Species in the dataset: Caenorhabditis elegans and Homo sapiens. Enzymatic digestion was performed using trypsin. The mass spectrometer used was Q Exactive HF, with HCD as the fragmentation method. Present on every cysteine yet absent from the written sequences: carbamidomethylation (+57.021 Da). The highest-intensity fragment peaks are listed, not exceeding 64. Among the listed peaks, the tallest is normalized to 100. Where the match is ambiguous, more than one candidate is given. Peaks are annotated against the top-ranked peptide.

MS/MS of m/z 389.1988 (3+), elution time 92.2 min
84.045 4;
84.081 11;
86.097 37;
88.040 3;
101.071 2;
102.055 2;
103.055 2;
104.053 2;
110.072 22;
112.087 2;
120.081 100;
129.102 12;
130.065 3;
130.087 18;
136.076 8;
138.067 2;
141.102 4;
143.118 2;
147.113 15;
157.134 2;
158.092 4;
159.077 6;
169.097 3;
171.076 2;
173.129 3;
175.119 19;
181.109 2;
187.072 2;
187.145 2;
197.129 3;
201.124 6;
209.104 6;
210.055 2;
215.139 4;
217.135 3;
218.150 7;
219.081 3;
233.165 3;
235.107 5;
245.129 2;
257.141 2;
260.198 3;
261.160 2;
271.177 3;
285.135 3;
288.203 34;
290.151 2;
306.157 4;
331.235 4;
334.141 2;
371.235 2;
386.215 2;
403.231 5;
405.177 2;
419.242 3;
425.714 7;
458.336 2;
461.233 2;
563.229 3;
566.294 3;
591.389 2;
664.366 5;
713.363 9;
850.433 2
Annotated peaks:
mz,ion
175.119,y1 +R
288.203,y2 +L
403.231,y3 +D
566.294,y4 +Y
713.363,y5 +F
425.714,y6²⁺ +H
461.233,y7²⁺ +A
245.129,b2 +FP
158.092,y1-NH3
271.177,y2-NH3
217.135,a2
141.102,internal PA-CO
169.097,internal PA
181.109,internal AH-CO
209.104,internal AH
257.141,internal HF-CO
285.135,internal HF
306.157,internal PAH
563.229,internal HFYD
86.097,imm L/I
88.040,imm D
110.072,imm H
112.087,imm R-NH3
120.081,imm F
136.076,imm Y
Candidate: FPAHFYDLR - very high
Modifications: none
Theoretical neutral mass: 1164.5716 Da
Share of listed intensity explained: 64%
Backbone bonds with an ion: 7 of 8
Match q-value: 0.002
Protein: ATP synthase subunit d, mitochondrial (atp-5, Q17763)
Position in protein: 145-153
Measured neutral mass: 1164.575 Da
Peptide ends: one end was not made by the enzyme
Order not shown by the fragments: F1-P2